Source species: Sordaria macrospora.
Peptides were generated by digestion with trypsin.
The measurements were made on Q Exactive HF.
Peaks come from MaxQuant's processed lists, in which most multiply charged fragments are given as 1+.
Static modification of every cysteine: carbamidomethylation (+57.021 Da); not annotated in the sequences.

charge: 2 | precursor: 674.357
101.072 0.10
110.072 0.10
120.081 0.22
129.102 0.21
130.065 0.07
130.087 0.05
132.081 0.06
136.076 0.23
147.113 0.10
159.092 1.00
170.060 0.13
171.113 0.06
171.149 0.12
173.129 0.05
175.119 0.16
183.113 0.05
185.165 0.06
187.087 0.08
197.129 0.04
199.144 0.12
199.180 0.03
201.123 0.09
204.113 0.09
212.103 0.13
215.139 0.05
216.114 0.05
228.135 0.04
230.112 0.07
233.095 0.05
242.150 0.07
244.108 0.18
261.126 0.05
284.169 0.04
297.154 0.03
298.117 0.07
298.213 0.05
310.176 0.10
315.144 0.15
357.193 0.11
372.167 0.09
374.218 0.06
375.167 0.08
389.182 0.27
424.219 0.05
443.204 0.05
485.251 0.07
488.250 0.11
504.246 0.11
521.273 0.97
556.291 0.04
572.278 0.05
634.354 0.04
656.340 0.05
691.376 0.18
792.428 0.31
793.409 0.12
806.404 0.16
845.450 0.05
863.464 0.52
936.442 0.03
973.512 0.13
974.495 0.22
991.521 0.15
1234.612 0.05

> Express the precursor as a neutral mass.
Taking the proton mass 1.00728 off the m/z and then multiplying by 2 gives 1346.699 Da.

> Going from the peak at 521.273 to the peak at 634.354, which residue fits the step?
A gap of 113.081 fits leucine or isoleucine (L/I), residue mass 113.084.

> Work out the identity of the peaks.
y1 147.113, y2 310.176, y3 424.219, y4 521.273, y5 634.354, y6 691.376, y7 792.428, y8 863.464, y9 991.521, y11 1234.612, b2 171.113, b3 357.193, b4 485.251, b5 556.291, y1-H2O 129.102, y1-NH3 130.087, y4-NH3 504.246, y8-H2O 845.450, y9-H2O 973.512, y9-NH3 974.495, internal PN 212.103, internal GW-CO 216.114, internal ATG 230.112, internal GW 244.108, internal WQ 315.144, internal GWQ 372.167, internal PNY 375.167, internal GWQA 443.204, internal LPNY 488.250, imm(Q) 101.072, imm(Y) 136.076, imm(W) 159.092

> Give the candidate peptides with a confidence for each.
LGWQATGLPNYK
Confidence: 99%

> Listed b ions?
b2, b3, b4 and b5.

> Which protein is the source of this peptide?
Mannan polymerase complexes MNN9 subunit (SMACR_05727, A0A8S8ZG21), residues 356 to 367.